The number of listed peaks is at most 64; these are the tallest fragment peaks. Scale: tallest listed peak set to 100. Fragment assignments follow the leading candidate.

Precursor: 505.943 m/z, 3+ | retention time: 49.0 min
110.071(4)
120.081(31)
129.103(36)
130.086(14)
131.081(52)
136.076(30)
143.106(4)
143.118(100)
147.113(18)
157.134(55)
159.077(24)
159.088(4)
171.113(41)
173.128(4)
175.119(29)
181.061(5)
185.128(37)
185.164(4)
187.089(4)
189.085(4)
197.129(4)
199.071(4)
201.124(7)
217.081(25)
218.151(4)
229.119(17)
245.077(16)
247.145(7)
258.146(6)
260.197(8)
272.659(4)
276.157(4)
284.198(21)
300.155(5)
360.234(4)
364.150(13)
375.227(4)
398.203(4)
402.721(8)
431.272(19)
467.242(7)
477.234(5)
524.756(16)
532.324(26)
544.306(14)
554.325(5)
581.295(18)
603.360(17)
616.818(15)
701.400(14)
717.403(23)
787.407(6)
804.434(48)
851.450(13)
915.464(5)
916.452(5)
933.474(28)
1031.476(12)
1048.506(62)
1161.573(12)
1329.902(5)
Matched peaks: 143.118 is a_2, 157.134 is int LA-CO, 171.113 is b_2, 175.119 is y_1, 185.128 is int LA, 189.085 is int ES-CO, 199.071 is int ES-H2O, 201.124 is int ID-CO, 217.081 is int ES, 229.119 is int ID, 245.077 is int DE, 258.146 is y_5-NH3²⁺, 284.198 is b_3, 300.155 is int AID, 360.234 is y_3, 402.721 is y_8²⁺, 431.272 is y_4, 467.242 is y_9²⁺, 524.756 is y_10²⁺, 532.324 is y_5, 581.295 is y_11²⁺, 603.360 is y_6, 616.818 is y_12²⁺, 717.403 is y_7, 787.407 is y_8-NH3, 804.434 is y_8, 915.464 is y_9-H2O, 916.452 is y_9-NH3, 933.474 is y_9, 1031.476 is y_10-NH3, 1048.506 is y_10, 1161.573 is y_11
Putative peptide: GILAIDESNATAGKR (0.99)
PTMs: none | Formula: C63H110N20O23 | Calculated monoisotopic mass: 1514.8053 Da | Bond coverage: 12 of 14 | From protein: Fructose-bisphosphate aldolase (LOC101264821, A0A3Q7GAX9) | Location: 65-79 | Stretches of unproven order: G1-I2, G13-K14

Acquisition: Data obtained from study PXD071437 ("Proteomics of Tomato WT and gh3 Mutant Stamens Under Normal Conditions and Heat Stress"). The specimen is from Solanum lycopersicum. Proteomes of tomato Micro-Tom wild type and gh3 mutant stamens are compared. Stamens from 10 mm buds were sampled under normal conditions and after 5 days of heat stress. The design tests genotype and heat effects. The sample: strain: Micro-Tom; material: stamens from 10 mm floral buds. Enzyme: trypsin. Instrument for these spectra: Q Exactive.